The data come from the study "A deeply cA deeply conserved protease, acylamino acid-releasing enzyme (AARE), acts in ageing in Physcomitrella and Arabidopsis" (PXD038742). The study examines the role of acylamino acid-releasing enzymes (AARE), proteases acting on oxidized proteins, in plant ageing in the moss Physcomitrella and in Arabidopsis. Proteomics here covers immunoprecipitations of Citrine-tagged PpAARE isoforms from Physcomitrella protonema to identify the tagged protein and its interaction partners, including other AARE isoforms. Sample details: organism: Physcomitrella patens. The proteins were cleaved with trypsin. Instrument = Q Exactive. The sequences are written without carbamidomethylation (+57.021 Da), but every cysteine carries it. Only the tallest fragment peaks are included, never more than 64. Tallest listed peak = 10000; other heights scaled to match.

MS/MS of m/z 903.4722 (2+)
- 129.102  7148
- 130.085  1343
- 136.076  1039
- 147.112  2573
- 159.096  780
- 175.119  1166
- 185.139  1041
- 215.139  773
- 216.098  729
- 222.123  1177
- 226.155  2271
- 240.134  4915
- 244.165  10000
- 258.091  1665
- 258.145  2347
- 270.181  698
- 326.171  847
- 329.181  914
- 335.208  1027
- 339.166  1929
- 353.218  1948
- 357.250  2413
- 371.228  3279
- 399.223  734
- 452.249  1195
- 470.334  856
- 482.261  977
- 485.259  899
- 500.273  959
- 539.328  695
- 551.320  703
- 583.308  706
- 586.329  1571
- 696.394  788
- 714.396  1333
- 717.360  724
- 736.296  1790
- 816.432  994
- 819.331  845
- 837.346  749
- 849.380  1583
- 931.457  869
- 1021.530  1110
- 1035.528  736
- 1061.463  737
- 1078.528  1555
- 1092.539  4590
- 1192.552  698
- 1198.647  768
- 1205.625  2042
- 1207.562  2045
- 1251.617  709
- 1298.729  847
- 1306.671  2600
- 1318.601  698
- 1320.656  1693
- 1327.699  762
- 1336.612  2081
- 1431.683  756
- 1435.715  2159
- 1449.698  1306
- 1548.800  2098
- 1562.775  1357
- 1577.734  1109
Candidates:
* EKLETLGCEFEILPK 99%
Modifications: only the fixed ones; Formula: C81H132N18O26S; Matched intensity: 66%; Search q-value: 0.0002
Marked peaks:
- 129.102  7148 (y1-H2O)
- 130.085  1343 (y1-NH3)
- 136.076  1039 (?)
- 147.112  2573 (y1)
- 159.096  780 (?)
- 175.119  1166 (?)
- 185.139  1041 (?)
- 215.139  773 (TL internal)
- 216.098  729 (?)
- 222.123  1177 (?)
- 226.155  2271 (y2-H2O)
- 240.134  4915 (b2-H2O)
- 244.165  10000 (y2)
- 258.091  1665 (?)
- 258.145  2347 (b2)
- 270.181  698 (?)
- 326.171  847 (?)
- 329.181  914 (?)
- 335.208  1027 (?)
- 339.166  1929 (?)
- 353.218  1948 (b3-H2O)
- 357.250  2413 (y3)
- 371.228  3279 (b3)
- 399.223  734 (?)
- 452.249  1195 (?)
- 470.334  856 (y4)
- 482.261  977 (b4-H2O)
- 485.259  899 (?)
- 500.273  959 (b4)
- 539.328  695 (?)
- 551.320  703 (?)
- 583.308  706 (b5-H2O)
- 586.329  1571 (?)
- 696.394  788 (b6-H2O)
- 714.396  1333 (b6)
- 717.360  724 (?)
- 736.296  1790 (?)
- 816.432  994 (?)
- 819.331  845 (?)
- 837.346  749 (?)
- 849.380  1583 (?)
- 931.457  869 (b8)
- 1021.530  1110 (?)
- 1035.528  736 (y8)
- 1061.463  737 (?)
- 1078.528  1555 (?)
- 1092.539  4590 (y9)
- 1192.552  698 (?)
- 1198.647  768 (?)
- 1205.625  2042 (y10)
- 1207.562  2045 (b10)
- 1251.617  709 (?)
- 1298.729  847 (?)
- 1306.671  2600 (y11)
- 1318.601  698 (b11-H2O)
- 1320.656  1693 (?)
- 1327.699  762 (?)
- 1336.612  2081 (b11)
- 1431.683  756 (b12-H2O)
- 1435.715  2159 (y12)
- 1449.698  1306 (b12)
- 1548.800  2098 (y13)
- 1562.775  1357 (b13)
- 1577.734  1109 (?)